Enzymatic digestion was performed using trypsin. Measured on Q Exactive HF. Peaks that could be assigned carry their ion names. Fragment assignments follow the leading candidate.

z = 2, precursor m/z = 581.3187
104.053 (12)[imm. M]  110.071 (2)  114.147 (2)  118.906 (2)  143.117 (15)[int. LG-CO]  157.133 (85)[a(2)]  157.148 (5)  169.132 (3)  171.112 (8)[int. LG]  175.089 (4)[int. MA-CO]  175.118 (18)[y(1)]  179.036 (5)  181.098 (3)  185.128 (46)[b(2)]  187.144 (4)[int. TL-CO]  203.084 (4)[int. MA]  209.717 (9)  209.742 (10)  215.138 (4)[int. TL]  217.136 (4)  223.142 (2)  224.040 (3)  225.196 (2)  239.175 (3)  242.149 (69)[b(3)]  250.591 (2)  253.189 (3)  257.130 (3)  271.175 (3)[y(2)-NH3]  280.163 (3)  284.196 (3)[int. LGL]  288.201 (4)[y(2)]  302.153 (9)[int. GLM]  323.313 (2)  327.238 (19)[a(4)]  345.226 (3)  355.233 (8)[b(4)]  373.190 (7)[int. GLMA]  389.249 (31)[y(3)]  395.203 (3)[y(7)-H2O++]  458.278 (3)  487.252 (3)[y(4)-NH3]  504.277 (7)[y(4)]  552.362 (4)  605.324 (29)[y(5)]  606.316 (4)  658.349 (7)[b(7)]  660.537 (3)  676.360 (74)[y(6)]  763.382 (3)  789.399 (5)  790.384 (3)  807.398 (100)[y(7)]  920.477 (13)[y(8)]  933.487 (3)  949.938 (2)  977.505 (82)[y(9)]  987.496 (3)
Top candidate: ALGLMATDTLR (99%)
Formula: C49H88N14O16S
Calculated mass: 1160.6223 Da
Precursor mass error: +0.4 ppm
Explained intensity: 87%
Cleavages seen: 9 of 10
Neutral mass: 1160.623 Da
Residues whose order the peaks leave open: A1-L2